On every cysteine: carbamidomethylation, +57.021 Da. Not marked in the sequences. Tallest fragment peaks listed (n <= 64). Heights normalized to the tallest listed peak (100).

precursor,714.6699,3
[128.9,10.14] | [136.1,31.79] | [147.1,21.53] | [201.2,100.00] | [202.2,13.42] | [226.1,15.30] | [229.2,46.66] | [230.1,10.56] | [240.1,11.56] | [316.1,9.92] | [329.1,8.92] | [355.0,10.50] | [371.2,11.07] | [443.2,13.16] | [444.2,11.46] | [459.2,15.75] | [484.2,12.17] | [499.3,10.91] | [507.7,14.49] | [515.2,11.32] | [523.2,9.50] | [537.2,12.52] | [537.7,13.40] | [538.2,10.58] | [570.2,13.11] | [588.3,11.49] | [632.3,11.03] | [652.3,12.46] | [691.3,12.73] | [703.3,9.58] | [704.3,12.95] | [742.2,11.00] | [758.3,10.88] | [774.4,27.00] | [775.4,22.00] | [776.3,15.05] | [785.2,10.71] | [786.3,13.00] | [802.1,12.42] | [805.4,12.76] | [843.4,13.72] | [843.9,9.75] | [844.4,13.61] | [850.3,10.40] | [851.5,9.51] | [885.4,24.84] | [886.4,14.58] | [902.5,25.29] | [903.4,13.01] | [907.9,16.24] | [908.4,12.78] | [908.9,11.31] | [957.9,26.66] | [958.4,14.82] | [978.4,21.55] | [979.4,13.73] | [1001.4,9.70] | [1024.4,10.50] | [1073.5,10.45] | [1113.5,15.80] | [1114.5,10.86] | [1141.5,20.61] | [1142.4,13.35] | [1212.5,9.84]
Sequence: DIVENQEQYVQADEAQIK with a sodium ion in place of a proton (+21.982 Da) (unlocalised)
Confidence: 90%
Protein: Uncharacterized protein (Tery_3572, Q10YL8); Observed mass: 2140.988 Da
Ions assigned: 147.1 -> y1, 459.2 -> y4, 588.3 -> y5, 703.3 -> y6, 774.4 -> y7, 902.5 -> y8, 1001.4 -> y9, 786.3 -> y13 2+, 843.4 -> y14 2+, 907.9 -> y15 2+, 229.2 -> b2, 850.3 -> b7, 978.4 -> b8, 1141.5 -> b9, 371.2 -> y3-NH3, 201.2 -> a2, 136.1 -> imm(Y), 903.4 -> y8 M+1, 979.4 -> b8 M+1, 1142.4 -> b9 M+1

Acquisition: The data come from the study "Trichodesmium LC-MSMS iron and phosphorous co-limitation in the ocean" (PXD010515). Sampled organism(s): Trichodesmium erythraeum IMS101. Recorded for this sample: strain: IMS101. Proteins were subjected to digestion with trypsin. Instrument of acquisition: Orbitrap Fusion. MS2 resolution: low (0.5 m/z tolerance).